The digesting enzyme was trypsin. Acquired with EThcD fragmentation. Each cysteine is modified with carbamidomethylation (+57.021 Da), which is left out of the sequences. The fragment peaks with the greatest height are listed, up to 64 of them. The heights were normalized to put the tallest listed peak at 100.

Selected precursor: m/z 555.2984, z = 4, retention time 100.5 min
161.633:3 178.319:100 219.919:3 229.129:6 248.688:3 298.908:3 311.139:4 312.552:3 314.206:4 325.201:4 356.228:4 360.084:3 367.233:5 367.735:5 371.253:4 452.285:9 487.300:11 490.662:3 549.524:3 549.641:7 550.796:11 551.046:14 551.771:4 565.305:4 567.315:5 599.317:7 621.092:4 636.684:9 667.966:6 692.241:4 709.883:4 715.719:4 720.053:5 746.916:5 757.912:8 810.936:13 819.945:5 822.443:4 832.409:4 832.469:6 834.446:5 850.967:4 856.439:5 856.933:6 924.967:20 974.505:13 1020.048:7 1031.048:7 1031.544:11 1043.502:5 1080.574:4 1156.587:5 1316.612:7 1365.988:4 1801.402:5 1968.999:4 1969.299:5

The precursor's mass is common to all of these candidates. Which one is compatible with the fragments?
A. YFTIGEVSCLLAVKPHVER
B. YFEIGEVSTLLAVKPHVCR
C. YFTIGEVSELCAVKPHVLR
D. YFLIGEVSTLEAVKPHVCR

C, which is YFTIGEVSELCAVKPHVLR.

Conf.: confident
What each peak is: 311.14 -> b2, 367.23 -> z6^2, 371.25 -> z3, 452.29 -> z8^2, 550.80 -> precursor-H2O^4, 551.05 -> precursor-NH3^4, 565.31 -> y15^3, 599.32 -> c5, 636.68 -> y17^3, 810.94 -> z14^2, 856.44 -> c15^2, 856.93 -> c15^2 isotope, 924.97 -> c16^2, 974.51 -> c17^2, 1020.05 -> z18^2, 1031.05 -> c18^2, 1031.54 -> c18^2 isotope, 1043.50 -> c9, 1156.59 -> c10, 1316.61 -> c11